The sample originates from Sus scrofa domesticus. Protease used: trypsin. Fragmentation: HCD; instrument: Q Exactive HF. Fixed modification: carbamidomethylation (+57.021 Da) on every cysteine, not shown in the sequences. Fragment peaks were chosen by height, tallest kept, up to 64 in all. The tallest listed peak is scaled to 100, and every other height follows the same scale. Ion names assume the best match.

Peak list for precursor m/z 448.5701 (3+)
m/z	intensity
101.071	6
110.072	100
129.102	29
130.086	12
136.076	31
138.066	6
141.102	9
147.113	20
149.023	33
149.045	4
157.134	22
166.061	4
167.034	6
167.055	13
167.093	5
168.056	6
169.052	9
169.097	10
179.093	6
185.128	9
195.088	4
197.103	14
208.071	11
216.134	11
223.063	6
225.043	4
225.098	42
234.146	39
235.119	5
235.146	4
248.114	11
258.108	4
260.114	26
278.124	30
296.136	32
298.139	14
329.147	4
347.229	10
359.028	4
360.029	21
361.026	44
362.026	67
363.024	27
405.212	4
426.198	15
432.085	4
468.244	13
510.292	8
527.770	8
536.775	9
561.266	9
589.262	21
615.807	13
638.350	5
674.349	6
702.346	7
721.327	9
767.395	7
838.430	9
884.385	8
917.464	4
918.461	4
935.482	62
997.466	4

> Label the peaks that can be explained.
{"y(1)": 147.113, "y(2)": 234.146, "y(3)": 347.229, "y(4)": 510.292, "y(5)": 638.350, "y(6)": 767.395, "y(7)": 838.430, "y(8)": 935.482, "y(8) 2+": 468.244, "y(9) 2+": 536.775, "y(11) 2+": 615.807, "b(2)": 185.128, "b(9)": 997.466, "y(1)-H2O": 129.102, "y(1)-NH3": 130.086, "y(2)-H2O": 216.134, "y(8)-H2O": 917.464, "y(8)-NH3": 918.461, "y(9)-H2O 2+": 527.770, "a(2)": 157.134, "internal-ASH-H2O": 278.124, "internal-ASH": 296.136, "internal-PAE": 298.139, "internal-AEQ": 329.147, "internal-QYI": 405.212, "internal-PAEQ": 426.198, "internal-PAEQY": 589.262, "internal-PAEQYI": 702.346, "imm. Q": 101.071, "imm. H": 110.072, "imm. Y": 136.076}

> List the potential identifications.
IASHPAEQYISK
Probability: 99%

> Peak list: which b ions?
b2 and b9.

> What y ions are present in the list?
y1, y2, y3, y4, y5, y6, y7, y8, y9 and y11.

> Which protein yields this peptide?
Collagen type VI alpha 6 chain (COL6A6, A0A4X1UYQ5), residues 376 to 387 (not unique: other genes encoding it, 8).